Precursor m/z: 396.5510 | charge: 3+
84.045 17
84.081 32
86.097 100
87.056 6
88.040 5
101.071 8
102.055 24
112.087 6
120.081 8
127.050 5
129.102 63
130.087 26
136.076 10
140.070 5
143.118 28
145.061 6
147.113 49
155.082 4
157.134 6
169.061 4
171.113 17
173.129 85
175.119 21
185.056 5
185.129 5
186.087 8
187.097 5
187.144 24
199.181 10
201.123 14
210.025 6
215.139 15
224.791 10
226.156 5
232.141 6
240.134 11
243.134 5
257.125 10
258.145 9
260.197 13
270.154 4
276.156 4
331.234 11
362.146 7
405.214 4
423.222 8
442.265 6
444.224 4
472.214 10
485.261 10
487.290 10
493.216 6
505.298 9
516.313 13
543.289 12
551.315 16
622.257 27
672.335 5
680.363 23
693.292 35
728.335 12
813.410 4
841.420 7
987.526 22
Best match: SIREGEGQALK
Certainty: high
Competing matches: none found
Modified residues: none | Error: +0.5 ppm | Intensity explained: 56% | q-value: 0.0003 | Protein: Leucine--tRNA ligase, cytoplasmic (CDC60, P26637)
Fragment matches:
ion	m/z
imm(L/I)	86.097
a2	173.129
y1-18	129.102
y1	147.113
imm(K-17)	84.081
y1-17	130.087
imm(E)	102.055
y9	987.526
imm(E-18)	84.045
b2	201.123
y2	260.197
y5	516.313
b5	543.289
y3	331.234
y9-18^2+	485.261
internal-REGE	472.214
internal-GQA	257.125
imm(Q)	101.071
y4-17	442.265
imm(R-17)	112.087
b6	672.335
y8-18	813.410

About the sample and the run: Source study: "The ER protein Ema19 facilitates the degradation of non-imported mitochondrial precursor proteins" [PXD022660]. Species in the dataset: Chlamydomonas reinhardtii and Saccharomyces cerevisiae. Yeast grown in full glucose medium, glass-bead lysis, GFP-Trap pull-down, on-bead trypsin digest, C18 stage tips; 30 cm C18 column, 90 min gradient, Q Exactive HF, data-dependent top15 HCD. Conditions of this sample: material: cell lysate; medium: full medium with 2% glucose; extract: GFP-Trap co-immunoprecipitation, on-bead tryptic digest. The enzyme used for digestion was trypsin. Acquisition instrument: Q Exactive HF. Fragment peaks have been charge-reduced to 1+ wherever their charge could be determined.